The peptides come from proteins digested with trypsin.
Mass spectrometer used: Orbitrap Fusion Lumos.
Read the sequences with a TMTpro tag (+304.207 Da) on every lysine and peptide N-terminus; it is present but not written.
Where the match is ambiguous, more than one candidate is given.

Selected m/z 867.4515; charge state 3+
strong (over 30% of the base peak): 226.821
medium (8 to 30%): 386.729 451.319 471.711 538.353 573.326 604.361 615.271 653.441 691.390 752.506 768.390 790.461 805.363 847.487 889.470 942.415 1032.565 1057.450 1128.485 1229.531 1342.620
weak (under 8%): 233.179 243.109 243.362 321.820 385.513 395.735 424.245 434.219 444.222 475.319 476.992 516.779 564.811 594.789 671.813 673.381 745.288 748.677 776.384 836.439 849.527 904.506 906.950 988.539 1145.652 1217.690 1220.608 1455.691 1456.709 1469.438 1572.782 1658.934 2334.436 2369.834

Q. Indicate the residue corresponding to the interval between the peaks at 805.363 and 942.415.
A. gap=137.052; residue=histidine (H); residue mass=137.059

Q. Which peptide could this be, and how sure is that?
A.
1. AVESVGGQLLITADHGNAEQMR (prob. 99%)

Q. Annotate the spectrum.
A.
int GGQ	243.109
y3	434.219
y8++	471.711
b2	475.319
b3	604.361
y11++	615.271
y12++	671.813
b4-H2O	673.381
b4	691.390
y14-NH3++	776.384
b5	790.461
y7	805.363
b6	847.487
b7	904.506
y8	942.415
b8	1032.565
y9	1057.450
y10	1128.485
b9	1145.652
y11	1229.531
y12	1342.620
y13	1455.691
b14	1658.934

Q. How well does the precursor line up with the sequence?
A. Theoretical m/z 867.4522; mass error -0.9 ppm.

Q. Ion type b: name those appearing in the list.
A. b2, b3, b4, b5, b6, b7, b8, b9 and b14.

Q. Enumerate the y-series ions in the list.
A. y3, y7, y8, y9, y10, y11, y12 and y13.

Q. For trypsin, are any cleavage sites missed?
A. None present.